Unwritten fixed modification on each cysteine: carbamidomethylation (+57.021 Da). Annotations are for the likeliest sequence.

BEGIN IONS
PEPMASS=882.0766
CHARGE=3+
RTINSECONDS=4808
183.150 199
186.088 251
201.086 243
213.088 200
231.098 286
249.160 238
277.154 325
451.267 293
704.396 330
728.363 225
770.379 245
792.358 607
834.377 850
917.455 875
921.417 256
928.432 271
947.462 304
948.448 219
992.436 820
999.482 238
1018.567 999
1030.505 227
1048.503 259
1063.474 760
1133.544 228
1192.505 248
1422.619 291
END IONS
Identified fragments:
792.358  y6
992.436  y8
1063.474  y9
277.154  b2
704.396  b6
728.363  y6-CH4SO
999.482  y9-CH4SO
249.160  a2
Proposed peptide: LYDKLAGMTGTAETEAAEFM[+15.9949]STYK - probable, 90%
Molecular formula: C115H178N26O41S2
Monoisotopic mass: 2643.2084 Da
Share of listed intensity explained: 34%
Measured neutral mass: 2643.208 Da
Order not shown by the fragments: L1-Y2, D3-A6, G7-E15, A17-E18, F19-K24

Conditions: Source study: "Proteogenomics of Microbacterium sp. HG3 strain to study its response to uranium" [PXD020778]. The sample derives from Microbacterium sp. The sample: strain: HG3. The protease here was trypsin. The spectra were recorded on Q Exactive HF.